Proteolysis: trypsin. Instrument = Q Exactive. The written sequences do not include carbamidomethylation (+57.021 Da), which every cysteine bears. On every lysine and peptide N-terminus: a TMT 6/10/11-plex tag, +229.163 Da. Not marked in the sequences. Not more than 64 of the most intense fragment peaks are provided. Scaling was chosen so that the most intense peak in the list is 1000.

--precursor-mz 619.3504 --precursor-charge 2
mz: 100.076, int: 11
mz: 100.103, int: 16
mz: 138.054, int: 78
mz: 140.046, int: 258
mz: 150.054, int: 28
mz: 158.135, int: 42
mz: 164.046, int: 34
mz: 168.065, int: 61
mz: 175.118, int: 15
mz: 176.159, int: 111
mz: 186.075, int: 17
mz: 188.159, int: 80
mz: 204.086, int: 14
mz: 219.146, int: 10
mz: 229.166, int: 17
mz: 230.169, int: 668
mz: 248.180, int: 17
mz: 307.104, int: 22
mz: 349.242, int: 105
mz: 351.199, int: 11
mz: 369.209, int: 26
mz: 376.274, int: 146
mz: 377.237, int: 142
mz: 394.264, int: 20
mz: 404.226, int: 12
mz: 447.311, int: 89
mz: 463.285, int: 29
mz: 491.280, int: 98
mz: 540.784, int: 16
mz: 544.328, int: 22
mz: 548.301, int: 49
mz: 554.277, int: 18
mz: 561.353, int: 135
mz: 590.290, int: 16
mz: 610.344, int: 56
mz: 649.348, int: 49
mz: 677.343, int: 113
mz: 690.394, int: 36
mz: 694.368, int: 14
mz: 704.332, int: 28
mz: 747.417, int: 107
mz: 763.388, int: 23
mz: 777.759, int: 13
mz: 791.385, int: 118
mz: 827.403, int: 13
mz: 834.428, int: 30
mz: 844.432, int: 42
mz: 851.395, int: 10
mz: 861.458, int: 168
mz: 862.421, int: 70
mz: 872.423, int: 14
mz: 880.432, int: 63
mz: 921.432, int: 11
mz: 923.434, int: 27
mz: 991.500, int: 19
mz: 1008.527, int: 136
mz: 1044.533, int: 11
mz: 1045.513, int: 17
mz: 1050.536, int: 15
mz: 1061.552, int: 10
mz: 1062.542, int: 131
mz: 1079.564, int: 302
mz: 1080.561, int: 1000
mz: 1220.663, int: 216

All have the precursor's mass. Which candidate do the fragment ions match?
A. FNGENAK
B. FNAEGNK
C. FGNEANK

Choice A, FNGENAK.

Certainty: 0.99
Identified fragments: 230.169 cleaved tag | 861.458 y6 | 376.274 y1 | 377.237 b1 | 561.353 y3 | 791.385 b5 | 677.343 b4 | 747.417 y5 | 349.242 a1 | 491.280 b2 | 447.311 y2 | 862.421 b6 | 610.344 precursor-18^2+ | 548.301 b3 | 649.348 a4 | 844.432 y6-17 | 690.394 y4 | 834.428 a6 | 463.285 a2 | 763.388 a5 | 544.328 y3-17